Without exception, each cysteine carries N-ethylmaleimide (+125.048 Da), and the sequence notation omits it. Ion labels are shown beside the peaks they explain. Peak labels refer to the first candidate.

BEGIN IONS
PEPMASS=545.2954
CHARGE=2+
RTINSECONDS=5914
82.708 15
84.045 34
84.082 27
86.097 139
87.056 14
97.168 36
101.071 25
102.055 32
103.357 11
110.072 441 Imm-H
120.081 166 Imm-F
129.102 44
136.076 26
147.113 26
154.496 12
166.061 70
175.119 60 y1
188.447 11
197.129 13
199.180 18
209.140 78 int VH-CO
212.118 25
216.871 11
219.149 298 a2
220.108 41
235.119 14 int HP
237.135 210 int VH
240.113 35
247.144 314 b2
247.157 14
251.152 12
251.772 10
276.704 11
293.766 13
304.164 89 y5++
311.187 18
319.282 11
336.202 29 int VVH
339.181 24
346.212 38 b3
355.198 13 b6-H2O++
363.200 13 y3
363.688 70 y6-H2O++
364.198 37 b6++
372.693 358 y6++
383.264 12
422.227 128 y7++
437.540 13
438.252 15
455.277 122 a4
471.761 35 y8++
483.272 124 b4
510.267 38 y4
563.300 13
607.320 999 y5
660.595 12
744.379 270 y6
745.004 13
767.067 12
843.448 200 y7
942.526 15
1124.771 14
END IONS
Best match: FVVHPFSTR (high, 99%)
Formula: C52H76N14O12
Calculated monoisotopic mass: 1088.5767 Da
Explained intensity: 82%
Cleavages seen: 7 of 8
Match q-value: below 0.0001
Measured neutral mass: 1088.576 Da
Order not shown by the fragments: S7-T8

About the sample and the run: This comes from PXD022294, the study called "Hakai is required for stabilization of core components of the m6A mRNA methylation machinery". Species: Drosophila melanogaster. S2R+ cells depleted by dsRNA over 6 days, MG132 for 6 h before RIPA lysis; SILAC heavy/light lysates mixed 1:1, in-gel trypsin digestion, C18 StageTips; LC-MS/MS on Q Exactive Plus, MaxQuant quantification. Experimental condition: strain: S2R+; material: cells; genotype: control knockdown (lacZ dsRNA). Digestion of the proteins employed trypsin. Recorded with HCD fragmentation (instrument: Q Exactive Plus).